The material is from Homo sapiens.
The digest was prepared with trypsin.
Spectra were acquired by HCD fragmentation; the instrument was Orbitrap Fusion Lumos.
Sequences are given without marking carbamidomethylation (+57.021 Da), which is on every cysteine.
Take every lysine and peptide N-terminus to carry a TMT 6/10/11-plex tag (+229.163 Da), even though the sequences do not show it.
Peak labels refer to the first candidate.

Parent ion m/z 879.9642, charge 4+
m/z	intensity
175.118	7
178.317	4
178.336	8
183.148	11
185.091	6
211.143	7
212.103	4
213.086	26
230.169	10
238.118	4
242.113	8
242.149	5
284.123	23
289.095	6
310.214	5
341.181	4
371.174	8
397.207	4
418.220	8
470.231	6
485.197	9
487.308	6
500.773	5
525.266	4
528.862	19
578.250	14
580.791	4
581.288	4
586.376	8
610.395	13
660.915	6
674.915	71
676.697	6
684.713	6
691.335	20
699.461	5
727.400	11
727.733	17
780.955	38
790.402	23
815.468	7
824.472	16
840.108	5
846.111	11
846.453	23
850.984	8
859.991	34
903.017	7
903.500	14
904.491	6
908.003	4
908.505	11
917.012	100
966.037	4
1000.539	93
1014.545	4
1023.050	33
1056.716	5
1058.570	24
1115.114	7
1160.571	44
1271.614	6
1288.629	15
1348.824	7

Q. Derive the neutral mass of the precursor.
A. In daltons, 3515.828, from (m/z − 1.00728) × 4.

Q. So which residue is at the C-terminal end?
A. Arginine, R.

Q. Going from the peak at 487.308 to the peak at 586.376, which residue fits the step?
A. Observed difference: 99.068. Matching residue: valine (V). Residue mass: 99.068.

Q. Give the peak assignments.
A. 917.012 is b13²⁺ | 1000.539 is y8 | 674.915 is b8²⁺ | 1160.571 is y9 | 780.955 is b10²⁺ | 859.991 is b12²⁺ | 1023.050 is b15²⁺ | 213.086 is int(PD) | 1058.570 is b16²⁺ | 284.123 is int(PDA) | 790.402 is y6 | 691.335 is y5 | 528.862 is b6²⁺ | 824.472 is b11²⁺ | 1288.629 is y10 | 578.250 is y4 | 610.395 is b7²⁺ | 908.505 is b13-NH3²⁺ | 183.148 is int(PI-CO) | 230.169 is whole tag | 485.197 is int(PDSAN) | 371.174 is int(CPI) | 418.220 is y3 | 586.376 is b4 | 850.984 is b12-H2O²⁺ | 1348.824 is b8 | 175.118 is y1 | 211.143 is int(PI) | 1115.114 is b17²⁺ | 815.468 is b11-H2O²⁺ | 185.091 is int(PD-CO) | 487.308 is b3 | 289.095 is int(QC) | 500.773 is y8²⁺ | 310.214 is int(PIV) | 1056.716 is b6 | 242.149 is int(LQ) | 699.461 is b5 | 525.266 is int(PDALQ) | 908.003 is b13-H2O²⁺ | 397.207 is int(PDAL) | 581.288 is y9²⁺ 13C | 1014.545 is b15-NH3²⁺ | 580.791 is y9²⁺ | 212.103 is int(NP)

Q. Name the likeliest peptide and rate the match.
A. GSIVLKYEPDSANPDALQCPIVLCGWR
Estimated probability: 99%
Next best: none

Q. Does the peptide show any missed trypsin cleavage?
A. Missed cleavage count: 1; located after K6.

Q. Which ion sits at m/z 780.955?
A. That peak, m/z 780.955, is b10²⁺: the first 10 residues (GSIVLKYEPD), charge 2+.

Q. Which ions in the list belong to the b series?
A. b3, b4, b5, b6, b7, b8, b10, b11, b12, b13, b15, b16 and b17.